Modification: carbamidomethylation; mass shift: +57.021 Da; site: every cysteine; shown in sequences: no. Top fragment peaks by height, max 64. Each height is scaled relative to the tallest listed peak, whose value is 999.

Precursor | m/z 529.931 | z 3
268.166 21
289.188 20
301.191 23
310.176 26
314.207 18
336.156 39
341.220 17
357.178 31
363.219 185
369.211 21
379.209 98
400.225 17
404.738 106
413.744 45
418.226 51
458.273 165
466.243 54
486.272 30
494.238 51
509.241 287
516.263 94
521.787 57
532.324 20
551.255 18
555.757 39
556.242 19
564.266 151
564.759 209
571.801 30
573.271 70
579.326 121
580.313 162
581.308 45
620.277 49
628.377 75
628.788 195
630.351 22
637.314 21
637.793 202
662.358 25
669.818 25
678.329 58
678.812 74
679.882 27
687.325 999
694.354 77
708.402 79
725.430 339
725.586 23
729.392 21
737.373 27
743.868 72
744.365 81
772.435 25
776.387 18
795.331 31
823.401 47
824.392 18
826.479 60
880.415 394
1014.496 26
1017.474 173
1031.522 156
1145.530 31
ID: TLVEQHGEDSLGFR
Est. probability: 0.99
Modified residues: none | Formula: C68H106N20O24 | Intensity explained: 58% | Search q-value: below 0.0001 | Taxon: Myxococcus xanthus | Neutral mass: 1586.771 Da
What each peak is: 314.207 = b3 | 357.178 = int. VEQ | 379.209 = y3 | 494.238 = int. VEQH | 509.241 = y9++ | 564.266 = y10-H2O++ | 564.759 = y10-NH3++ | 573.271 = y10++ | 579.326 = y5 | 628.788 = y11-H2O++ | 637.793 = y11++ | 678.812 = y12-NH3++ | 687.325 = y12++ | 694.354 = y6 | 743.868 = y13++ | 744.365 = y13++ isotope | 823.401 = y7 | 880.415 = y8 | 1017.474 = y9 | 1145.530 = y10
Probable second peptide in the scan: EVVVKPGTNMIEAAK, 3+, precursor 529.29. Ions: 289.188 = y3 | 418.226 = y4 | 662.358 = y6 | 1031.522 = y10

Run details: The biological material was derived from Myxococcus xanthus DK 1622. Experimental condition: strain: DK1622 background; material: cells. Peptides were produced with trypsin as the protease. The mass spectrometer used was Orbitrap Exploris 480, with HCD as the fragmentation method.